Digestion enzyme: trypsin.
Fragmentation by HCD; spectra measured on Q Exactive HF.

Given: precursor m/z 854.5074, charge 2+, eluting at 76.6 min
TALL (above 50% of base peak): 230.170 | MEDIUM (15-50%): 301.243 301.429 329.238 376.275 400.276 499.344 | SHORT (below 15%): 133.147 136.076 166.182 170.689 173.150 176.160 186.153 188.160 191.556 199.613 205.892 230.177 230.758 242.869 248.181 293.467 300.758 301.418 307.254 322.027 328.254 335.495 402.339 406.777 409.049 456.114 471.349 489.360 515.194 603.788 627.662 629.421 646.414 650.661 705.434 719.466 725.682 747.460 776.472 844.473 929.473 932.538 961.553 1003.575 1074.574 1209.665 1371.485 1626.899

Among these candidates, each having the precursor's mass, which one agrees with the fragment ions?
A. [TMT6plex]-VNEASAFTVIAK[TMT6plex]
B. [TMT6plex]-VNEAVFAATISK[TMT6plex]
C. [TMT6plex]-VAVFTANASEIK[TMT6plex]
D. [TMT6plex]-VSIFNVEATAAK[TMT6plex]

Answer: C

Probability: 99%
Ions assigned:
  376.275 y1
  489.360 y2
  705.434 y4
  776.472 y5
  961.553 y7
  1209.665 y9
  329.238 b1
  400.276 b2
  499.344 b3
  646.414 b4
  747.460 b5
  932.538 b7
  1003.575 b8
  301.243 a1
  471.349 a3
  719.466 a5
  230.170 intact tag